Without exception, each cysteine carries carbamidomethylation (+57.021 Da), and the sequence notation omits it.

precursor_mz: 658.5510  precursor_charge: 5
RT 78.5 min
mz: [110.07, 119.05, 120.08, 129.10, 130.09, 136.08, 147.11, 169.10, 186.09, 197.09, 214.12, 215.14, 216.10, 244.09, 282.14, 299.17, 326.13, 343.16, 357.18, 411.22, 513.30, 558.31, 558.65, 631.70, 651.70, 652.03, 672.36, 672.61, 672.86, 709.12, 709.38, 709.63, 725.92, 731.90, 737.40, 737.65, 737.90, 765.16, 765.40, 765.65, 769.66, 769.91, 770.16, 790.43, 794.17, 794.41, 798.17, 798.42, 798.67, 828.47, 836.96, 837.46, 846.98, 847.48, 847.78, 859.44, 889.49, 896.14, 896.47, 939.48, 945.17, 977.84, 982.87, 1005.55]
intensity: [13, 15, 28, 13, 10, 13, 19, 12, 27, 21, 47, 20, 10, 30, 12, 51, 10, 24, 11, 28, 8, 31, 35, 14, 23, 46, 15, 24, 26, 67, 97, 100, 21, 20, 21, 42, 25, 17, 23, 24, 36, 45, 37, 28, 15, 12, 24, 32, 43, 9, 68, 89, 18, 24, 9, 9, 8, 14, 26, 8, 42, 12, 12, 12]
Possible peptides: {"VNEIFFDRYPDSILEHQIQVRPFNALK": 0.90}
Mods: none
Precursor mass error: +2.9 ppm
From protein: DNA replication licensing factor MCM4 (MCM4, P33991)
What each peak is: 110.07 Imm-H; 120.08 Imm-F; 129.10 y1-18; 130.09 y1-17; 136.08 Imm-Y; 147.11 y1; 197.09 b2-17; 214.12 b2; 299.17 internal NAL; 326.13 b3-17; 343.16 b3; 357.18 internal NEI; 631.70 y16^3; 672.36 y6-17; 725.92 y12^2; 790.43 y13^2; 828.47 y7-17; 846.98 y14^2; 847.48 y14^2 iso1; 896.14 y22^3; 896.47 y22^3 iso1; 945.17 y23^3; 982.87 y24^3

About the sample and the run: organism=Homo sapiens. Experimental condition: strain: Jurkat; extract: K-GG peptide immunoprecipitation; method: SILAC triple labelling (light/medium/heavy), basic reversed-phase fractionation; fraction: basic reversed-phase fraction 4. The spectra were recorded with HCD fragmentation.